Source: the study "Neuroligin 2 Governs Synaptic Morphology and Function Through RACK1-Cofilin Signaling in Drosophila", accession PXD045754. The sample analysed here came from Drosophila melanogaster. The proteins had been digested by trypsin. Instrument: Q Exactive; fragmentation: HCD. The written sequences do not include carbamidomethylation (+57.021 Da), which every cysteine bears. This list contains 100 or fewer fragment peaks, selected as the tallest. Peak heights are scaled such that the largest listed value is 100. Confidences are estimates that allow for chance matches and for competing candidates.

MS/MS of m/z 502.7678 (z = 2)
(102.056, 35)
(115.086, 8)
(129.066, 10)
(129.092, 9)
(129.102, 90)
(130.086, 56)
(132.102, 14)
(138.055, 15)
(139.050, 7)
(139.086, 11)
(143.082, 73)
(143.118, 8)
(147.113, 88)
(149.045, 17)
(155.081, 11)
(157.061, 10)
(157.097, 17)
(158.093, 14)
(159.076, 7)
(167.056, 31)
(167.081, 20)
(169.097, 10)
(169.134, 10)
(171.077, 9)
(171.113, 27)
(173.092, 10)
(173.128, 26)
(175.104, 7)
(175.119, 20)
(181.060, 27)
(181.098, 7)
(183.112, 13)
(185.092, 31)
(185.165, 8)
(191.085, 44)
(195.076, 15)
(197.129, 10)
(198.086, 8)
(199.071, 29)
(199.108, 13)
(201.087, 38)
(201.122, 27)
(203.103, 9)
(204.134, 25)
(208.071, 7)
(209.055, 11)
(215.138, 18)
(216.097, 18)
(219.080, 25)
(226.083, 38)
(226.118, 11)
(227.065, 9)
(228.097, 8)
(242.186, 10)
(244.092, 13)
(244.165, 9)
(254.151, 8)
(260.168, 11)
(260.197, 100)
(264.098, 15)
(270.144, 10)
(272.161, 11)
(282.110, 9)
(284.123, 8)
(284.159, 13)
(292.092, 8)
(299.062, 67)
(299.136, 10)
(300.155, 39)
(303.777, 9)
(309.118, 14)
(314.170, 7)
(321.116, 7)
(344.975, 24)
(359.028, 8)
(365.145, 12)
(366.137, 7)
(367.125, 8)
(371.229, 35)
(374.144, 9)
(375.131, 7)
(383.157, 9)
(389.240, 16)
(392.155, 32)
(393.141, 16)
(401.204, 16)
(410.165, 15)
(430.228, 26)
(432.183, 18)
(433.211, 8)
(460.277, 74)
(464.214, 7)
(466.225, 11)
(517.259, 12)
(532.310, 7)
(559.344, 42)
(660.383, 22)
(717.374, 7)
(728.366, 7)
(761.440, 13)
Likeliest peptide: ENTTVAELK
Assignment confidence: near certain, 99%
Other contenders: none close
Modified residues: none; Chemical formula: C42H73N11O17; Monoisotopic mass: 1003.5186 Da; Precursor mass error: +2.4 ppm; Intensity explained: 36%; Bonds covered: 6 of 8; Protein: Elongin-B (EloB, O44226)
Annotation: 102.056 a1; 129.102 y1-H2O; 130.086 y1-NH3; 147.113 y1; 216.097 a2; 226.083 b2-H2O; 227.065 b2-NH3; 242.186 y2-H2O; 244.092 b2; 254.151 int. TVA-H2O; 260.197 y2; 272.161 int. TVA; 300.155 int. VAE; 314.170 int. AEL; 371.229 y3-H2O; 389.240 y3; 401.204 int. TVAE; 460.277 y4; 559.344 y5; 761.440 y7